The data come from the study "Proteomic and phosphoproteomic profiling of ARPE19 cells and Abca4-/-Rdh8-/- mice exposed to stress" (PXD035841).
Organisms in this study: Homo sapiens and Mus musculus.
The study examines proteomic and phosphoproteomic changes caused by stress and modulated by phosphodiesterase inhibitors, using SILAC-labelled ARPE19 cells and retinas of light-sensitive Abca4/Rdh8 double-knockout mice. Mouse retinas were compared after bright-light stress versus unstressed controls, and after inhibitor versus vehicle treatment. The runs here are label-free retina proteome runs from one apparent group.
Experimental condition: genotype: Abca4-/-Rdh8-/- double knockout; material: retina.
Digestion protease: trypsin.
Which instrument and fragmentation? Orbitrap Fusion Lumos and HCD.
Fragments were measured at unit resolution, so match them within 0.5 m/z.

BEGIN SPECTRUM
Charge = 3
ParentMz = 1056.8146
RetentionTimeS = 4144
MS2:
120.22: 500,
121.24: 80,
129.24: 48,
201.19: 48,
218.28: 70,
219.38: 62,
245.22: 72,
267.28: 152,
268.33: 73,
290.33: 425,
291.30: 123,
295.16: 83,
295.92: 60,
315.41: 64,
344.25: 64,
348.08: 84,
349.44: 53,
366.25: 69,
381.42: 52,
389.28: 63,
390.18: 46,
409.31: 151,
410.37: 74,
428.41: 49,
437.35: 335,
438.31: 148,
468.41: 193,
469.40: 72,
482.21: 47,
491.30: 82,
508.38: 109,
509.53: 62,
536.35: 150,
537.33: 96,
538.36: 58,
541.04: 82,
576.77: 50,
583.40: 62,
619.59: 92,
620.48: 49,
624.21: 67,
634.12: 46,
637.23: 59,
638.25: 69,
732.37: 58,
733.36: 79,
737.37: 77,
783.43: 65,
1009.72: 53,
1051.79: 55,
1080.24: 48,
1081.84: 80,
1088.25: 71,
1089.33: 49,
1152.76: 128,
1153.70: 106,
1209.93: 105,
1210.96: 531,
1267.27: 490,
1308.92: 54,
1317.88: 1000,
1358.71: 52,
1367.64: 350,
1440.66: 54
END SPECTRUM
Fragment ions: 218.28 = y(2), 381.42 = y(3), 468.41 = y(4), 583.40 = y(5), 783.43 = y(7), 541.04 = y(10)++, 1088.25 = y(19)++, 1152.76 = y(20)++, 1209.93 = y(21)++, 1009.72 = y(26)+++, 290.33 = b(3), 437.35 = b(4), 536.35 = b(5), 1081.84 = b(10), 1210.96 = b(11), 129.24 = y(1)-H2O, 201.19 = y(2)-NH3, 619.59 = b(6)-H2O, 409.31 = a(4), 508.38 = a(5), 120.22 = imm F, 469.40 = y(4) 13C, 620.48 = b(6)-H2O 13C
Leading candidate: AAFFVTLDESEQ[+0.9840]GYREEDPEASIDSYAK
Certainty: 55%
Not ruled out: AAFFVTLDESEQGYREEDPEASIDSYAK via the M+1 peak, 25%
The 1 Da shift has two readings: isotope or deamidation.
Precursor neutral mass: 3167.422 Da